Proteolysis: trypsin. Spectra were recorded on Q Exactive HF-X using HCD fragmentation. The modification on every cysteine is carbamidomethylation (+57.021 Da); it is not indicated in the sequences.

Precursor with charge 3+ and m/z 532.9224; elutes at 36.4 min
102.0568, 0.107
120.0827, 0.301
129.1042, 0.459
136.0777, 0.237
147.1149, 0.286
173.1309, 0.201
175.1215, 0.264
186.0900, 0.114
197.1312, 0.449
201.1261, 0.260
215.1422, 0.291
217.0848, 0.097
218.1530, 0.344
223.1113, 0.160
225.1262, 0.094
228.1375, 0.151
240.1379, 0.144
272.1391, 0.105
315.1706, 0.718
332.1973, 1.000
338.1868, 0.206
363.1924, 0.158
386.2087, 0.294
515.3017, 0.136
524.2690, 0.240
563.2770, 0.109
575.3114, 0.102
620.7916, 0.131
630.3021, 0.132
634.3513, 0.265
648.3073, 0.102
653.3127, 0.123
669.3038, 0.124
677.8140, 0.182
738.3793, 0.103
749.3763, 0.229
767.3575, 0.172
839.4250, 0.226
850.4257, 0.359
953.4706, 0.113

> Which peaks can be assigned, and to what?
- y(1), 175.1215
- y(2), 338.1868
- y(3), 524.2690
- y(4), 653.3127
- y(5), 767.3575
- y(8)^2, 563.2770
- y(9)^2, 620.7916
- y(10)^2, 677.8140
- y(10)-NH3^2, 669.3038
- b(2)-H2O, 225.1262
- a(1), 102.0568
- a(2), 215.1422
- imm Y, 136.0777

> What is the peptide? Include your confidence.
ELNDTEKNEWYR (secure)
Probably mixed in: LNTYDEIAK/2 at m/z 533.78, with y(1) 147.1149, y(2) 218.1530, b(2) 228.1375, y(5) 575.3114, y(6) 738.3793, y(7) 839.4250, y(8) 953.4706